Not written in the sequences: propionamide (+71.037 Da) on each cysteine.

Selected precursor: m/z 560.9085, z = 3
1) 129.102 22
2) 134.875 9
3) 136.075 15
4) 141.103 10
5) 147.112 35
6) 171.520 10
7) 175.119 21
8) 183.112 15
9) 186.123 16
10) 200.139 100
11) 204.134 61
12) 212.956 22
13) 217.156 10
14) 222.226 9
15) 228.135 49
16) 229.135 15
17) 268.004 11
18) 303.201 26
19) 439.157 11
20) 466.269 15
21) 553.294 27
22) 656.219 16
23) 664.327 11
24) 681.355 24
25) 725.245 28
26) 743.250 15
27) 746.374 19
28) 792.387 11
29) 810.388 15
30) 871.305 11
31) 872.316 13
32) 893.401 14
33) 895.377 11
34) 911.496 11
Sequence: DGDHSSGSQEQSYVGK
Estimated probability: 99%
PTMs: none; Calculated mass: 1679.7023 Da; Bond coverage: 9 of 15; Observed mass: 1679.704 Da; Order not shown by the fragments: D1-G7
What each peak is:
1) 129.102 22 y1-H2O
2) 134.875 9 none
3) 136.075 15 Y immonium
4) 141.103 10 none
5) 147.112 35 y1
6) 171.520 10 none
7) 175.119 21 none
8) 183.112 15 none
9) 186.123 16 y2-H2O
10) 200.139 100 none
11) 204.134 61 y2
12) 212.956 22 none
13) 217.156 10 none
14) 222.226 9 none
15) 228.135 49 none
16) 229.135 15 none
17) 268.004 11 none
18) 303.201 26 y3
19) 439.157 11 none
20) 466.269 15 y4
21) 553.294 27 y5
22) 656.219 16 b7
23) 664.327 11 y6-NH3
24) 681.355 24 y6
25) 725.245 28 b8-H2O
26) 743.250 15 b8
27) 746.374 19 none
28) 792.387 11 y7-H2O
29) 810.388 15 y7
30) 871.305 11 b9
31) 872.316 13 none
32) 893.401 14 none
33) 895.377 11 none
34) 911.496 11 none

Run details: In terms of species, the sample is from Bos taurus. Conditions of this sample: strain: German Holstein; material: kidney cortex and medulla; medium: total mixed ration, 15% crude protein. The proteins had been digested by trypsin. Recorded on Q Exactive HF.